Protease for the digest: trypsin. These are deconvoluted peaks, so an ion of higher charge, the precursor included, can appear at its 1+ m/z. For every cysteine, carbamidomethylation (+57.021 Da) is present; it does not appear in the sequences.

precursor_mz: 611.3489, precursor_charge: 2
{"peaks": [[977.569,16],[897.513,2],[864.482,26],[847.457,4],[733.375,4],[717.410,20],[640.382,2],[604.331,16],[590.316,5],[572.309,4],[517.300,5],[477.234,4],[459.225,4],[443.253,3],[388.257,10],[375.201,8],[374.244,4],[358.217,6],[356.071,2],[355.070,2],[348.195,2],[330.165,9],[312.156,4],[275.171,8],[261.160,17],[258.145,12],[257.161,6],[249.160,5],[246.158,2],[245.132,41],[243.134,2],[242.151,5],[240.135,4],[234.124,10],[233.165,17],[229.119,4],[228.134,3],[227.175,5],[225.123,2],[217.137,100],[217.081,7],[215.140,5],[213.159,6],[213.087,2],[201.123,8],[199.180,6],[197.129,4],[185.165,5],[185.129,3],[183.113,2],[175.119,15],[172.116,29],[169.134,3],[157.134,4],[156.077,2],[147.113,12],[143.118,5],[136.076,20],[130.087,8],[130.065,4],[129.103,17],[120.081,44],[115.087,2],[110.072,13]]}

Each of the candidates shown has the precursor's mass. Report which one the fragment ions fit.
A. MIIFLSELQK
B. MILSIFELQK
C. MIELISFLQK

MIIFLSELQK, listed as A.

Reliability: 0.99
Ions assigned: 217.137 is a2, 120.081 is imm(F), 245.132 is b2, 864.482 is y7, 717.410 is y6, 233.165 is int. IF-CO, 129.103 is y1-H2O, 261.160 is int. IF, 604.331 is y5, 977.569 is y8, 147.113 is y1, 258.145 is y2-NH3, 388.257 is y3, 330.165 is int. LSE, 275.171 is y2, 201.123 is int. LS, 130.087 is y1-NH3, 217.081 is int. SE, 199.180 is int. II-CO, 358.217 is b3, 257.161 is y2-H2O, 242.151 is int. LQ, 215.140 is int. EL-CO, 227.175 is int. II, 517.300 is y4, 312.156 is int. LSE-H2O, 847.457 is y7-NH3, 477.234 is int. FLSE, 374.244 is int. IIF, 443.253 is int. LSEL, 183.113 is int. LS-H2O, 225.123 is int. EL-H2O, 243.134 is int. EL, 348.195 is int. FLS